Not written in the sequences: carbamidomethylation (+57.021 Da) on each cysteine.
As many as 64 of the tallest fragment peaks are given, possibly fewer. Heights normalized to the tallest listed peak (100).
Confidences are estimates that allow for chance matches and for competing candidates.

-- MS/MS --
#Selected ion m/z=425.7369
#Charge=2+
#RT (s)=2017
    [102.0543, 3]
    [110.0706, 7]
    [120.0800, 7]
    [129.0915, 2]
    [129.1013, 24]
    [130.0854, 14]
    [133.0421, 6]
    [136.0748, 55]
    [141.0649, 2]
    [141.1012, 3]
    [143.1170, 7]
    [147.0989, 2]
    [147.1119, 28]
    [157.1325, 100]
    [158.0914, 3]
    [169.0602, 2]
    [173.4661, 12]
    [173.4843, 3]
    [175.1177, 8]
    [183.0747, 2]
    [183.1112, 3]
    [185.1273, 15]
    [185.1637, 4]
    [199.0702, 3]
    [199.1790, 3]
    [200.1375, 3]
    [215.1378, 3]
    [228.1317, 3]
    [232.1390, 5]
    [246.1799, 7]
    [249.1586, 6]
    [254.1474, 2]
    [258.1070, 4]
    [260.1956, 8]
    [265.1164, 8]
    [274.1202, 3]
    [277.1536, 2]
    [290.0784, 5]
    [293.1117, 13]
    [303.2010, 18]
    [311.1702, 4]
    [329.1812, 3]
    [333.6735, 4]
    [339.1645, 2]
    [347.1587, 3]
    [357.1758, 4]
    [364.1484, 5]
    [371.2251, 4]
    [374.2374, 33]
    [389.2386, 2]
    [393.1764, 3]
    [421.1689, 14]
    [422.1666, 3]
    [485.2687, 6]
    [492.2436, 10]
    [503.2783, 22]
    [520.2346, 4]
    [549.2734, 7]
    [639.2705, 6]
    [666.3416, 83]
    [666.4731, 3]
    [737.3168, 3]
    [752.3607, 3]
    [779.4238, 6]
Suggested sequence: ALYEAGVK 99%
Mods: none
Calculated monoisotopic mass: 849.4596 Da
Precursor error: -0.4 ppm
Bonds covered: 7 of 7
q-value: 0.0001
Protein match: Annexin (H4Q32_018301, A0ABQ8LD50)
Position in protein: 195-202
Organism: Labeo rohita
Precursor neutral mass: 849.459 Da
Order taken from the database: none
Fragment matches: immonium E 102.0543 | y_1-18 129.1013 | y_1-17 130.0854 | immonium Y 136.0748 | y_1 147.1119 | a_2 157.1325 | b_2 185.1273 | int AGV 228.1317 | y_2 246.1799 | int LY-28 249.1586 | int EAG 258.1070 | int YE-28 265.1164 | int LY 277.1536 | int YE 293.1117 | y_3 303.2010 | y_6^2+ 333.6735 | int EAGV 357.1758 | int YEA 364.1484 | y_4 374.2374 | int YEAG 421.1689 | y_5-18 485.2687 | y_5 503.2783 | y_6 666.3416 | y_7 779.4238

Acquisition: Sample source (organism): Labeo rohita. Proteins were digested with trypsin. Note that the data were acquired on Orbitrap Fusion with HCD fragmentation.